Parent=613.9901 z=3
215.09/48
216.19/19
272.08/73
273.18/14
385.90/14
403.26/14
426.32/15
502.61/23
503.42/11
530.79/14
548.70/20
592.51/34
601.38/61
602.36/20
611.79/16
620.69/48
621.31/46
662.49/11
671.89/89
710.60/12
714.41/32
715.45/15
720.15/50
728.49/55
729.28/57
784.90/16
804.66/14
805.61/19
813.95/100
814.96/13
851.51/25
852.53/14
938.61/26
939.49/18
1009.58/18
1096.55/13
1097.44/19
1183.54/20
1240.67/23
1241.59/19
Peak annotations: 403.26 is y3, 601.38 is y5, 714.41 is y6, 851.51 is y7, 426.32 is y7 2+, 938.61 is y8, 1009.58 is y9, 1096.55 is y10, 548.70 is y10 2+, 1183.54 is y11, 592.51 is y11 2+, 1240.67 is y12, 621.31 is y12 2+, 728.49 is y14 2+, 784.90 is y15 2+, 215.09 is b2, 272.08 is b3, 662.49 is y13-H2O 2+, 804.66 is y16-H2O 2+, 710.60 is b15-H2O 2+, 602.36 is y5 isotope, 715.45 is y6 isotope, 852.53 is y7 isotope, 939.49 is y8 isotope, 1241.59 is y12 isotope
Sequence: DVGLNTGSSASHIVVIDR
P(correct): 0.99
Runners-up: none found
Theoretical neutral mass: 1838.9486 Da
Bond coverage: 12 of 17
Specificity: one end was not made by the enzyme

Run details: Material from Arabidopsis thaliana was analysed. Immunoprecipitation of tagged DCS proteins, on-bead Lys-C/trypsin digestion, StageTip cleanup; Easy-nLC 1200 with a 35 cm C18 column, 75 min gradient; Orbitrap Eclipse DDA with HCD fragmentation and ion-trap MS2. The proteins had been digested by trypsin. For these spectra the fragmentation method was HCD. Fragments were measured at unit resolution, so match them within 0.5 m/z.